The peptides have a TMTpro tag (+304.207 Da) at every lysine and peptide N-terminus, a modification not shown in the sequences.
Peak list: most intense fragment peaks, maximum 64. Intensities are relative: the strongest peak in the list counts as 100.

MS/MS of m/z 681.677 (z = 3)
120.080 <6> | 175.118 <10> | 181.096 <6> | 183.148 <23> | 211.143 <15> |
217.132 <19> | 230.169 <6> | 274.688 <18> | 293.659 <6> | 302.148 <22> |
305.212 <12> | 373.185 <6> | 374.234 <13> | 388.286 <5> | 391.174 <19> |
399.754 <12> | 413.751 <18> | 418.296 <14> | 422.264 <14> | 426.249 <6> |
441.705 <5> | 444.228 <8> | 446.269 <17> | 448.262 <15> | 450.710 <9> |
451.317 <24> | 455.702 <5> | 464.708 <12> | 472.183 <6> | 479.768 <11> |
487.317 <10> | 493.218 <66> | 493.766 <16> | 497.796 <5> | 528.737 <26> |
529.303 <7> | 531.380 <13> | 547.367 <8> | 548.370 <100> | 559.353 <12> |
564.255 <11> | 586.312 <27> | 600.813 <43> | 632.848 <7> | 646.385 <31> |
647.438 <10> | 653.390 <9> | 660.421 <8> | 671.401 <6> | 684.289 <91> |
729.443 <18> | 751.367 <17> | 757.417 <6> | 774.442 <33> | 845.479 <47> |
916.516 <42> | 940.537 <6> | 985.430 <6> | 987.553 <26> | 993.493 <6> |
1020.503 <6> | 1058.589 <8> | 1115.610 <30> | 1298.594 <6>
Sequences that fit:
#1 S[+79.9663]PDPFGAAAAQSLSLAR | confident, 99%
Formula: C80[13C]7H141N22[15N]2O30P | Calculated mass: 2042.0159 Da | Share of listed intensity explained: 38% | Cleavages seen: 11 of 16 | Observed mass: 2042.009 Da | Order taken from the database: S1-D3, P4-F5, S14-A16
Fragment ions: 175.118 y1; 446.269 y4; 559.353 y5; 646.385 y6; 774.442 y7; 845.479 y8; 916.516 y9; 987.553 y10; 1058.589 y11; 1115.610 y12; 684.289 b3; 985.430 b6; 757.417 y7-NH3; 586.312 b3-H3PO4; 302.148 internal PFG; 373.185 internal PFGA; 120.080 imm F; 305.212 cleaved tag

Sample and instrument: Protease used: trypsin. Fragmentation used: HCD.